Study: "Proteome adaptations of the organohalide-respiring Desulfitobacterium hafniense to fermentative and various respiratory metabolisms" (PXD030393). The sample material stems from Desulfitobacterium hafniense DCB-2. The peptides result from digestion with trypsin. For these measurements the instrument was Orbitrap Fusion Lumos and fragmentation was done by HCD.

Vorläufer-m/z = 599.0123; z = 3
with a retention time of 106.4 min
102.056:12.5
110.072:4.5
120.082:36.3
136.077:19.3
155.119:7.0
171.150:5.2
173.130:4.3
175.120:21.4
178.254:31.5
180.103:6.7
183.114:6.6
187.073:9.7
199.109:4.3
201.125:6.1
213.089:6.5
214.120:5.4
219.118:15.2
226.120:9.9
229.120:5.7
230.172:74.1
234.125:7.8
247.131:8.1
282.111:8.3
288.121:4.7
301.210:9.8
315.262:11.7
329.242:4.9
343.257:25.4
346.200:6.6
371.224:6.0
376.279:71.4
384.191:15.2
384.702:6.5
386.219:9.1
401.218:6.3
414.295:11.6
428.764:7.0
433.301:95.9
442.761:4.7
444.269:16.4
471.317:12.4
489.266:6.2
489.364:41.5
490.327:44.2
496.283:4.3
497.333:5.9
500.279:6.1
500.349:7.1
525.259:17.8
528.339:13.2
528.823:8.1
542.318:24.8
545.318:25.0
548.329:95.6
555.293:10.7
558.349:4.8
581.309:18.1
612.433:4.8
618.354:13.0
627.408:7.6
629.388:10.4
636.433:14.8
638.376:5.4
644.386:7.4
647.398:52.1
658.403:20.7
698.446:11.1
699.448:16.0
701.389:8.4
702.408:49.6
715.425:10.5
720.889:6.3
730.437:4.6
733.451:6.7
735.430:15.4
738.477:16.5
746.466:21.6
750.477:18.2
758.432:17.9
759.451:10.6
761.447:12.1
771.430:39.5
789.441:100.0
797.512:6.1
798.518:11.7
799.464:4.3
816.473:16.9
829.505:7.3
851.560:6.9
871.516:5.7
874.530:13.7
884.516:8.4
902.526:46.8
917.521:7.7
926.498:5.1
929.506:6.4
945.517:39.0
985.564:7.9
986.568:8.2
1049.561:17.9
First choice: [TMT6plex]-IFPDSLM[Oxidation]VVDGK[TMT6plex]
Probability: 99%
Other possibilities: none found
Modifications: a TMT 6/10/11-plex tag on the N-terminus, oxidation on M7 and a TMT 6/10/11-plex tag on K12
Monoisotopic mass: 1794.0003 Da
Precursor mass error: +8.2 ppm
Share of listed intensity explained: 51%
Precursor neutral mass: 1794.015 Da
Order not shown by the fragments: P3-D4
Peak labels:
y1 376.279
y2 433.301
y3 548.329
y4 647.398
y5 746.466
b1 343.257
b2 490.327
b4 702.408
b5 789.441
b6 902.526
b7 1049.561
y4-18 629.388
y6-64 829.505
b5-18 771.430
b6-18 884.516
b7-64 985.564
a1 315.262
a5 761.447
a6 874.530
int. SL-28 173.130
int. SL-18 183.114
int. SL 201.125
int. PD 213.089
immonium F 120.082
whole tag 230.172
b7-64 isotope 986.568